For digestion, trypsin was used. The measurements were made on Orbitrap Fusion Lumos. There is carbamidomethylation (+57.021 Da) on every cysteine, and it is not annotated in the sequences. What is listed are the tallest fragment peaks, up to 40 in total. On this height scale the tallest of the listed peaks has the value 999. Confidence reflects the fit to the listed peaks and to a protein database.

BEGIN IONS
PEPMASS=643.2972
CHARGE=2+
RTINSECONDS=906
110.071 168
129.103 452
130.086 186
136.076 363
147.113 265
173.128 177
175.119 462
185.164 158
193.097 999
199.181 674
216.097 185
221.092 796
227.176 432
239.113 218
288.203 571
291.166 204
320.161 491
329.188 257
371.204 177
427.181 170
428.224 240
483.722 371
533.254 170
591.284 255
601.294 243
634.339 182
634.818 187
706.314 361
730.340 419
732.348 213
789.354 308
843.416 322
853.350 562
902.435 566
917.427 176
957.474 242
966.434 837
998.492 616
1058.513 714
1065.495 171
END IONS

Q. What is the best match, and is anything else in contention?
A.
1) GYVLM[Oxidation]DYHSGK (99%)

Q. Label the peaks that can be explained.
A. y_1 (147.11); y_3 (291.17); y_4 (428.22); y_5 (591.28); y_6 (706.31); y_7 (853.35); y_7++ (427.18); y_8 (966.43); y_8++ (483.72); y_9 (1065.50); y_9++ (533.25); b_2 (221.09); b_3 (320.16); y_1-H2O (129.10); y_1-NH3 (130.09); y_7-CH4SO (789.35); y_8-CH4SO (902.44); a_2 (193.10); imm(H) (110.07); imm(Y) (136.08)

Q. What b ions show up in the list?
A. b2 and b3.

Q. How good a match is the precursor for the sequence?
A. Taking 643.2977 as the calculated m/z, the error equals -0.8 ppm.